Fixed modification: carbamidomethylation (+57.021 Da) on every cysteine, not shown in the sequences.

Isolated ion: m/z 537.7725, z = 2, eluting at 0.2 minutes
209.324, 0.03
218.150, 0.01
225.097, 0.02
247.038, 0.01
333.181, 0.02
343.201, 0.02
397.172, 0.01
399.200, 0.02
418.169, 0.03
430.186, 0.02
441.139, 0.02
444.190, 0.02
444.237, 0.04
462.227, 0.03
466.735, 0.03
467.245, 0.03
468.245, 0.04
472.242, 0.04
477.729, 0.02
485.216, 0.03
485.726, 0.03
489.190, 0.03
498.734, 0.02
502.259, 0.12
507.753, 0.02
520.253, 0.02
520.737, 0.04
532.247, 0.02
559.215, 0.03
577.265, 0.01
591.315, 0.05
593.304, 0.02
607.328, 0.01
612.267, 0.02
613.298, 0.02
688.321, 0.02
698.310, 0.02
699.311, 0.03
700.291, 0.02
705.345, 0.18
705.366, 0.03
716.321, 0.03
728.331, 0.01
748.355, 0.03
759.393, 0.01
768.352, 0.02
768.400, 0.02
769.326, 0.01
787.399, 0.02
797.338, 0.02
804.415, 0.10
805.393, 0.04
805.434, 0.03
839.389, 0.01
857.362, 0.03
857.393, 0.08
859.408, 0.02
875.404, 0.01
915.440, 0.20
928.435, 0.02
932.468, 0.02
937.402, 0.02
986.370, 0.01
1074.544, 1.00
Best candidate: AAQVDKEDAK (0.99)
Mods: none
Molecular formula: C44H75N13O18
Calculated mass: 1073.5353 Da
Intensity explained: 64%
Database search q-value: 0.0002
Species: Caulobacter vibrioides
Neutral mass: 1073.530 Da
Stretches of unproven order: D5-K6
Ion assignments: y2 at 218.150 | y3 at 333.181 | y4 at 462.227 | y6 at 705.345 | y7 at 804.415 | y8 at 932.468 | y8^2 at 466.735 | y9^2 at 502.259 | b8 at 857.393 | b9 at 928.435 | y6-NH3 at 688.321 | y7-NH3 at 787.399 | y8-NH3 at 915.440 | b8-H2O at 839.389 | p at 1074.544 | internal VDK at 343.201 | internal VDKE at 472.242

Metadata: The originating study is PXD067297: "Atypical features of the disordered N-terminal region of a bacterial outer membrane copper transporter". Sample from Caulobacter vibrioides NA1000. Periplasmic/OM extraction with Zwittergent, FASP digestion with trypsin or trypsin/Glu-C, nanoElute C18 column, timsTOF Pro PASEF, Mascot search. Digestion enzyme: trypsin. Instrument used: timsTOF Pro.